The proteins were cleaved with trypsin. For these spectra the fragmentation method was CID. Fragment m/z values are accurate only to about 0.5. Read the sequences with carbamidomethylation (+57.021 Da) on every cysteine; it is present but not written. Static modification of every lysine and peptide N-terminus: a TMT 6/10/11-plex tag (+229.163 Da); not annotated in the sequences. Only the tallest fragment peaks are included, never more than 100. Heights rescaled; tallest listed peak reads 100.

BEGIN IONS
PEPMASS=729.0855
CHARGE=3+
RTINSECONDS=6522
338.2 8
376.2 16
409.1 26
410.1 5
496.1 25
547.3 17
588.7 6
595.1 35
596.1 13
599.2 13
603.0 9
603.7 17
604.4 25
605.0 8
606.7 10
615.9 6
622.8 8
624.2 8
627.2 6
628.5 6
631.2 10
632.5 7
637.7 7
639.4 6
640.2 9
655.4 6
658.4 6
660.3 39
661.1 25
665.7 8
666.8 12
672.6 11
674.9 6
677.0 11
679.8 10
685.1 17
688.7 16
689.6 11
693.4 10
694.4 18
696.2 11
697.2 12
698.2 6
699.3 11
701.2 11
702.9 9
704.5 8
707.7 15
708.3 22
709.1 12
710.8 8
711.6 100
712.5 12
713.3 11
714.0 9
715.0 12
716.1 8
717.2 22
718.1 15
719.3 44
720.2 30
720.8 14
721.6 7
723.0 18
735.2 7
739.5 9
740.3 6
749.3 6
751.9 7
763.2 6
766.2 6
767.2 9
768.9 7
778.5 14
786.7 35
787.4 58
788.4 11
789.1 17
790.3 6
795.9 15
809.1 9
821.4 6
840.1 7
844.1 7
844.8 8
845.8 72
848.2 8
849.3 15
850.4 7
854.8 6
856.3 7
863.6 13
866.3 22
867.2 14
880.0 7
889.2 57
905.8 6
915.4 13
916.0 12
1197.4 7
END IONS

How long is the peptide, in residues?
19 residues.

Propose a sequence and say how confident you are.
TYTGLSGLALLGTIVSAYR
Confidence: 99%

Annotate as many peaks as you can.
| m/z | ion |
|---|---|
| 409.1 | y3 |
| 410.1 | y3 isotope |
| 496.1 | y4 |
| 547.3 | b9^2 |
| 595.1 | y5 or b3 |
| 603.7 | b10^2 |
| 624.2 | a4 |
| 660.3 | b11^2 |
| 688.7 | b12^2 |
| 708.3 | y6 |
| 709.1 | y6 isotope |
| 710.8 | y14^2 |
| 723.0 | prec-H2O^3 |
| 739.5 | b13^2 |
| 767.2 | y15^2 |
| 786.7 | b14-H2O^2 or y16-H2O^2 |
| 795.9 | y16^2 or b14^2 |
| 845.8 | b15^2 |
| 848.2 | y8-H2O |
| 849.3 | y8-NH3 |
| 850.4 | y8-NH3 isotope |
| 866.3 | y8 |
| 867.2 | y8 isotope |
| 889.2 | b16^2 |

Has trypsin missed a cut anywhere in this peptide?
None present.

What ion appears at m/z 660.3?
It is b11^2 at m/z 660.3: the first 11 residues (TYTGLSGLALL), charge 2+.

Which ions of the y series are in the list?
y3, y4, y6, y8, y14 and y15.